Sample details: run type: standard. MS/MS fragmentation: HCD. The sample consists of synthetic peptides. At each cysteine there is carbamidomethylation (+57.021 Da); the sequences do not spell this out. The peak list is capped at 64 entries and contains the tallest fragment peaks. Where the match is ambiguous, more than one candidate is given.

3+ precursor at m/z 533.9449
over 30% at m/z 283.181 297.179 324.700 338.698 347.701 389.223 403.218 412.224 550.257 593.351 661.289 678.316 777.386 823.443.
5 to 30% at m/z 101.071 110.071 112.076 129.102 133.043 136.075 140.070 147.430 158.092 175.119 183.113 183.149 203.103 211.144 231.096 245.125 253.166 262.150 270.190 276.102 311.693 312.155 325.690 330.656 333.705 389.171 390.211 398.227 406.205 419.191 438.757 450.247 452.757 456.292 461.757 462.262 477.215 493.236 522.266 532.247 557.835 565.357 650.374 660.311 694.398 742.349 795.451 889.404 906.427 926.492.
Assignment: IRVSHTEVQGSGSSR (confidence 0.99)
Precursor error: +0.2 ppm | Neutral mass: 1598.813 Da
Peak assignments:
101.07,imm(Q)
110.07,imm(H)
158.09,y1-NH3
175.12,y1
203.10,TE-CO internal
231.10,TE internal
245.13,y2-NH3
253.17,b2-NH3
262.15,y2
270.19,b2
297.18,b5^2
330.66,y7-H2O^2
338.70,b6-H2O^2
347.70,b6^2
403.22,b7-H2O^2
406.21,y4
412.22,b7^2
452.76,b8-H2O^2
456.29,b4
461.76,b8^2
462.26,b8^2 isotope
493.24,y5
532.25,y6-H2O
550.26,y6
565.36,a5
593.35,b5
660.31,y7-H2O
661.29,y7-NH3
678.32,y7
694.40,b6
777.39,y8
795.45,a7
823.44,b7
889.40,y9-NH3
906.43,y9